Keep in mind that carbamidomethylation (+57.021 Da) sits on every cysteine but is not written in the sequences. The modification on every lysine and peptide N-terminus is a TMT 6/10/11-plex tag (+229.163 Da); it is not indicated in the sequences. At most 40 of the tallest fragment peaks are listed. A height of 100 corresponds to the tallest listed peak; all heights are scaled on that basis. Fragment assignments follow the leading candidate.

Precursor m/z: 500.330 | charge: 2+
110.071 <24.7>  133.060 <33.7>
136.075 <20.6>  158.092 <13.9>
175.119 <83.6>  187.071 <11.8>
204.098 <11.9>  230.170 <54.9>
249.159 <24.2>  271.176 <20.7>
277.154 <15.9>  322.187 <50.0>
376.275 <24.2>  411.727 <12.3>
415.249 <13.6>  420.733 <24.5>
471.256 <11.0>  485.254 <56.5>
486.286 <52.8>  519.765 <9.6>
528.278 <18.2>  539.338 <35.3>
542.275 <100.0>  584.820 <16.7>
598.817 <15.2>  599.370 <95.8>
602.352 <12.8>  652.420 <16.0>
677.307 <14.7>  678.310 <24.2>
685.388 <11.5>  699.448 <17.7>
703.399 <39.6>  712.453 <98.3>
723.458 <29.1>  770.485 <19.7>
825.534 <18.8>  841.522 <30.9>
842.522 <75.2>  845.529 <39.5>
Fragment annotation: b5 712.453, b4 599.370, y1 175.119, cleaved tag 230.170, b3 486.286, y2-NH3 271.176, b6 825.534, y6 699.448, y1-NH3 158.092, b2 415.249
Match: ANALLIR
Confidence: 98%
Mods: only the fixed ones | Monoisotopic mass: 998.6440 Da | Cleavages seen: 6 of 6 | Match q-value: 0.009 | Protein match: Guanine nucleotide-binding protein subunit alpha (GNA11, A0ABI8ARC0) | Protein's organism: Felis catus

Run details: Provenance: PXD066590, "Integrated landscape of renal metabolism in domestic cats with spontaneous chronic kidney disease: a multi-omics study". Species sampled: Felis catus. Sample details: material: kidney cortex. Enzyme: trypsin. Instrument used: Orbitrap Fusion Lumos.